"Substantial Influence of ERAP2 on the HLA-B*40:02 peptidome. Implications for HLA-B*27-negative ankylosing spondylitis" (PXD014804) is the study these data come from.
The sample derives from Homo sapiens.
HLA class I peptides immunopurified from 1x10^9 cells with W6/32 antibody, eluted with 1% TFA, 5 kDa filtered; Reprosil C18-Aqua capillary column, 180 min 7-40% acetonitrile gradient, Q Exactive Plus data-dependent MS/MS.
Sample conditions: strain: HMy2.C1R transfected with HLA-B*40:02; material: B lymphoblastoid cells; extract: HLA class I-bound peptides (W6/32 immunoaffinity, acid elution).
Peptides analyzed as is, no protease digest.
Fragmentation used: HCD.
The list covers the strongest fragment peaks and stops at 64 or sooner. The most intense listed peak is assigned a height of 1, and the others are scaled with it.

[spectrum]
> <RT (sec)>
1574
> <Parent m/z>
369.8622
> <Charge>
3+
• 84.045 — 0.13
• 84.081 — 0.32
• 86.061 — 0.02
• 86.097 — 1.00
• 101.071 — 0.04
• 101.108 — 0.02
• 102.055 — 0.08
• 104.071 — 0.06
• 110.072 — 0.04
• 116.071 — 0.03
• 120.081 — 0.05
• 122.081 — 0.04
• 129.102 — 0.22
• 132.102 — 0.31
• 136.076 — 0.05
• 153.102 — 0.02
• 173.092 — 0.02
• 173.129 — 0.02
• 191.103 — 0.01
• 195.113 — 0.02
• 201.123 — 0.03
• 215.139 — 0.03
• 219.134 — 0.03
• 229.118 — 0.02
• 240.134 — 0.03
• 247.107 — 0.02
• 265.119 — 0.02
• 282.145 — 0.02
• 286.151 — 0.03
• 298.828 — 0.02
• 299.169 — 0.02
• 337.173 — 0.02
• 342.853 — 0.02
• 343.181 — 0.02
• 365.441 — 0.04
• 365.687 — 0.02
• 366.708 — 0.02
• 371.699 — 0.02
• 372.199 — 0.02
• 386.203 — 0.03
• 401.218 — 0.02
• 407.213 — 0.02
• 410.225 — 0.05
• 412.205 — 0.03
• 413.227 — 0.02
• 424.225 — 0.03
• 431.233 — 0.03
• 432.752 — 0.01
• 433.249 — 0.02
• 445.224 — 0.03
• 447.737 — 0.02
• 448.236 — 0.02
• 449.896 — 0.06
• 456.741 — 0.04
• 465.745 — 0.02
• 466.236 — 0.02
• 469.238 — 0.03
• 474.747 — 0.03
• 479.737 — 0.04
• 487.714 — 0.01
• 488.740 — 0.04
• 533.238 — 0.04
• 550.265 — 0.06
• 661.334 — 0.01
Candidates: {"KEQM[Oxidation]KVESL": 0.99}
Chemical formula: C46H82N12O17S | Calculated mass: 1106.5642 Da | Intensity explained: 62% | Taxon: Homo sapiens | Measured neutral mass: 1106.565 Da
Annotation: 84.05: imm E-H2O | 84.08: imm K-NH3 | 86.10: imm L/I | 101.07: imm Q | 101.11: a1+ | 102.06: imm E | 132.10: y1+ | 201.12: y2-H2O+ | 219.13: y2+ | 229.12: int. VE | 240.13: b2-H2O+ | 371.70: b6-H2O++ | 386.20: b3+ | 445.22: b7++ | 469.24: b4-CH4SO+ | 479.74: b8-H2O++ | 488.74: b8++ | 533.24: b4+ | 661.33: b5+